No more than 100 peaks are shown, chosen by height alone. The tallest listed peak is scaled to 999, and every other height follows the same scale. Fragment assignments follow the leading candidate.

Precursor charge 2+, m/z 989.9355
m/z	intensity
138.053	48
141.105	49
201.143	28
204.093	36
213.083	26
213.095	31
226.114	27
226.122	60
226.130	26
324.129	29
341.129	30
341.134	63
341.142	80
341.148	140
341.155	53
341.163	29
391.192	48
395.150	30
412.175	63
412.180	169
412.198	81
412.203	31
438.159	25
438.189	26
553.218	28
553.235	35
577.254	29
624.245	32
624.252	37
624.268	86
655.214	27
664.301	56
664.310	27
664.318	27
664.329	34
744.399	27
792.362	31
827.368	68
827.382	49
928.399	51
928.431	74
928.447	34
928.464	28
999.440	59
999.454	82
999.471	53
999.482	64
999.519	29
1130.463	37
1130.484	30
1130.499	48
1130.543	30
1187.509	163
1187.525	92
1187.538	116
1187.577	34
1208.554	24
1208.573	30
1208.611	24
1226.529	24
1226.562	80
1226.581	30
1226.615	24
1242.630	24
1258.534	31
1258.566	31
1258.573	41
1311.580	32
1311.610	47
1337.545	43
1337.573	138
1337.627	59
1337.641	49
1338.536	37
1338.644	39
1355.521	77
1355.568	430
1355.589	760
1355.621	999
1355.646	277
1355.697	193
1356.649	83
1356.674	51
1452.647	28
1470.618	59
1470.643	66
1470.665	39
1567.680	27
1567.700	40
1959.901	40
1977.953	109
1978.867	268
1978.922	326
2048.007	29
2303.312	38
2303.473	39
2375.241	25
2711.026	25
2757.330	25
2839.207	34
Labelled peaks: 391.192 -> y3 +SRE | 664.301 -> y5 +SW | 827.368 -> y6 +Y | 928.431 -> y7 +T | 999.454 -> y8 +A | 1130.499 -> y9 +M | 1187.509 -> y10 +G | 1258.566 -> y11 +A | 1355.589 -> y12 +P | 1470.643 -> y13 +D | 1567.680 -> y14 +P | 412.180 -> b4 | 624.268 -> b6 +PD | 792.362 -> b8 +PA | 1337.573 -> y12-H2O | 1452.647 -> y13-H2O | 395.150 -> b4-NH3 | 141.105 -> a2 | 1978.867 -> p | 341.148 -> internal PQD
Assignment: APQDPDPAGMATYSWSRE
Certainty: 99%
Mods: none; Chemical formula: C85H123N23O30S; Monoisotopic mass: 1977.8527 Da; Mass error: +1.9 ppm; Explained intensity: 31%; From protein: Interleukin-12 receptor subunit beta-1 (IL12RB1, P42701); Order taken from the database: A1-D4, S14-W15, S16-E18

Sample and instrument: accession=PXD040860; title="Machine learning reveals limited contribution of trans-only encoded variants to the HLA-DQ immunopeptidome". The specimen is from Homo sapiens. The sample: run type: fraction series; strain: IHW09090; material: HLA-homozygous B lymphoblastoid cells; medium: RPMI with 15% fetal bovine serum and sodium pyruvate; extract: HLA-DQ-bound peptides (SPVL3 antibody affinity eluate); fraction: RP-HPLC fraction 21. Sample preparation did not include digestion with a protease. The data come from TripleTOF 5600.